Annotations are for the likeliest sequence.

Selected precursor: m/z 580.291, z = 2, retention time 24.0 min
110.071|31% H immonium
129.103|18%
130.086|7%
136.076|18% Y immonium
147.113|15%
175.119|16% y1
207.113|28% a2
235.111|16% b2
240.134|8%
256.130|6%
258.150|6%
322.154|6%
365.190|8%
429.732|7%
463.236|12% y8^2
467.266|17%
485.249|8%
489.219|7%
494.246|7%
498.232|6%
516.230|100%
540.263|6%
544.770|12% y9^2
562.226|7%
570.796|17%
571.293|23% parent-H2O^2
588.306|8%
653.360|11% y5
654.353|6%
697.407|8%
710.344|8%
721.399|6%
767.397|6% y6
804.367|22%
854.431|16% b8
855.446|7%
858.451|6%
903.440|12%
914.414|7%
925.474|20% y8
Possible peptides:
  AYASNHPIMR | 99%
Matched intensity: 38%
Bonds covered: 6 of 9
Organism: Rattus norvegicus

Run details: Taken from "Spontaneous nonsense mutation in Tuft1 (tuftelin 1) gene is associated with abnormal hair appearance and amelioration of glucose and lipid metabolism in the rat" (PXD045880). The biological material was derived from Rattus norvegicus. Sample conditions: strain: BXH6 recombinant inbred; material: liver; genotype: wild type. Protein cleavage by trypsin. Spectra were recorded on Orbitrap Exploris 480 using HCD fragmentation.